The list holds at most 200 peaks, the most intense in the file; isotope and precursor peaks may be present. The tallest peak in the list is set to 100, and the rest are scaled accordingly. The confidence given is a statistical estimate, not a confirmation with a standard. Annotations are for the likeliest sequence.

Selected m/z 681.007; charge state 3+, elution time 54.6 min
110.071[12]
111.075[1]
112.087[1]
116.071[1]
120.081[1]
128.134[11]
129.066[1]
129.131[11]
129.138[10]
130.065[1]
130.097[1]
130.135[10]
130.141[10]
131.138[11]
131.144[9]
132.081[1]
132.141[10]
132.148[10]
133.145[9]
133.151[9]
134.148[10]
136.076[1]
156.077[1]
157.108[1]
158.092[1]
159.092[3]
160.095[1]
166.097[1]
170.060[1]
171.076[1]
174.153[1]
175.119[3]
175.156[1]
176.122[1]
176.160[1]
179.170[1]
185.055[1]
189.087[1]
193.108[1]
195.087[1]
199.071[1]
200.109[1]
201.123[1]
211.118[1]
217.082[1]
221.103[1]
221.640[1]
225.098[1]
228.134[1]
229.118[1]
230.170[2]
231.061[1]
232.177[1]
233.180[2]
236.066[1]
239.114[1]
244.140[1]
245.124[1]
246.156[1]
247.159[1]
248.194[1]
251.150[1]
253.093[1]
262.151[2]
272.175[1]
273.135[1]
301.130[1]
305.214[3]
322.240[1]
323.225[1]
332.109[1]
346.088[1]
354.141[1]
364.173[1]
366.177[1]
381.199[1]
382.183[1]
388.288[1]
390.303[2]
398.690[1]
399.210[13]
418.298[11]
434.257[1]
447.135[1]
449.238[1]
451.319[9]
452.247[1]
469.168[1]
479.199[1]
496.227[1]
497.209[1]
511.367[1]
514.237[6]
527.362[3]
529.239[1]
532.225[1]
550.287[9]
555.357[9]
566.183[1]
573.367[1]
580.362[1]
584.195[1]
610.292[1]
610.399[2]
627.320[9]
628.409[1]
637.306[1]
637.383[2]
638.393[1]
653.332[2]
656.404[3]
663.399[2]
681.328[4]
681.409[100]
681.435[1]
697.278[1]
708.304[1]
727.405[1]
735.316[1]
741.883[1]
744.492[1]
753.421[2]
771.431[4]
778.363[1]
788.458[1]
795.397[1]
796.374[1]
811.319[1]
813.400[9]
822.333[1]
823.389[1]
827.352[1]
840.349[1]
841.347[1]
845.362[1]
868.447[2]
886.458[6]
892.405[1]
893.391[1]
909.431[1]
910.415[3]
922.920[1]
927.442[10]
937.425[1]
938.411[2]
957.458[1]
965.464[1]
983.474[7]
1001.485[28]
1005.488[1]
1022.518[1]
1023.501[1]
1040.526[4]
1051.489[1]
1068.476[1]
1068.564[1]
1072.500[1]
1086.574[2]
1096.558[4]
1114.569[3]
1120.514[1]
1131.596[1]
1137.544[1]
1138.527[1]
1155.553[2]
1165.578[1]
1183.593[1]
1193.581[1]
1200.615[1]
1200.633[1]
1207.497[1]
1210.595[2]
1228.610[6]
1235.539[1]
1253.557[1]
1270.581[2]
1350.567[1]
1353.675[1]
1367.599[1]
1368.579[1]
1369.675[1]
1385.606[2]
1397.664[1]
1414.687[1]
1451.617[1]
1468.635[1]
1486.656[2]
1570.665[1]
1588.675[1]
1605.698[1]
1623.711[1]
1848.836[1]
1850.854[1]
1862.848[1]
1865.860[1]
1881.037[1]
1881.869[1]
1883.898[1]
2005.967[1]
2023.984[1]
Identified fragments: 175.12 [y1 +R], 262.15 [y2 +S], 399.21 [y3 +H], 200.11 [y3²⁺], 514.24 [y4 +D], 627.32 [y5 +L], 813.40 [y6 +W], 927.44 [y7 +N], 1040.53 [y8 +L], 1155.55 [y9 +D], 1270.58 [y10 +D], 1385.61 [y11 +D], 1486.66 [y12 +T], 1623.71 [y13 +H], 418.30 [b1 +[TMTpro]-L], 555.36 [b2 +H], 656.40 [b3 +T], 771.43 [b4 +D], 886.46 [b5 +D], 1001.49 [b6 +D], 1114.57 [b7 +L], 1228.61 [b8 +N], 1414.69 [b9 +W], 157.11 [y1-H2O], 158.09 [y1-NH3], 244.14 [y2-H2O], 245.12 [y2-NH3], 381.20 [y3-H2O], 382.18 [y3-NH3], 496.23 [y4-H2O], 497.21 [y4-NH3], 610.29 [y5-NH3], 795.40 [y6-H2O], 796.37 [y6-NH3], 398.69 [y6-NH3²⁺], 909.43 [y7-H2O], 910.42 [y7-NH3], 1022.52 [y8-H2O], 1023.50 [y8-NH3], 1137.54 [y9-H2O], 1138.53 [y9-NH3], 1253.56 [y10-NH3], 1367.60 [y11-H2O], 1368.58 [y11-NH3], 1468.64 [y12-H2O], 735.32 [y12-NH3²⁺], 1605.70 [y13-H2O], 753.42 [b4-H2O], 868.45 [b5-H2O], 983.47 [b6-H2O], 1096.56 [b7-H2O], 1210.60 [b8-H2O], 1397.66 [b9-NH3], 390.30 [a1], 527.36 [a2], 628.41 [a3], 1086.57 [a7], 1200.62 [a8], 189.09 [int(TD-CO)], 199.07 [int(TD-H2O)], 201.12 [int(DL-CO)], 211.12 [int(HT-CO)], 217.08 [int(TD)], 221.10 [int(HT-H2O)], 225.10 [int(HS)], 228.13 [int(LN)], 229.12 [int(DL)], 231.06 [int(DD)], 239.11 [int(HT)], 253.09 [int(DH)], 273.14 [int(NW-CO)], 301.13 [int(NW)], 332.11 [int(TDD)], 346.09 [int(DDD)], 354.14 [int(HTD)], 366.18 [int(LDH)], 447.14 [int(TDDD)], 469.17 [int(HTDD)], 529.24 [int(DLNW)], 110.07 [immonium H], 112.09 [immonium R-NH3], 159.09 [immonium W], 305.21 [tag ion], 128.13 [reporter ion], 129.13 [reporter ion], 129.14 [reporter ion], 130.14 [reporter ion], 130.14 [reporter ion], 131.14 [reporter ion], 131.14 [reporter ion], 132.14 [reporter ion], 132.15 [reporter ion], 133.15 [reporter ion], 133.15 [reporter ion], 134.15 [reporter ion], 111.08 [immonium H+i], 160.10 [immonium W+i], 176.12 [y1+i]
Peptide call: [TMTpro]-LHTDDDLNWLDHSR - 0.99
Mods: a TMTpro tag on the N-terminus
Calculated mass: 2039.9986 Da
Explained intensity: 66%
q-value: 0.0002
Precursor neutral mass: 2039.999 Da

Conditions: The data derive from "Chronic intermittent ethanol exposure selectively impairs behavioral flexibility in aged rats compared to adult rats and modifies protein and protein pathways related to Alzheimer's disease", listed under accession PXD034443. In terms of species, the sample is from Rattus norvegicus. Recorded for this sample: material: hippocampus; time: aged (70 weeks old at start); tmt mix: ethanol gavage and water gavage rats; fraction: 17. The enzyme used for digestion was trypsin. Instrument used: Q Exactive HF.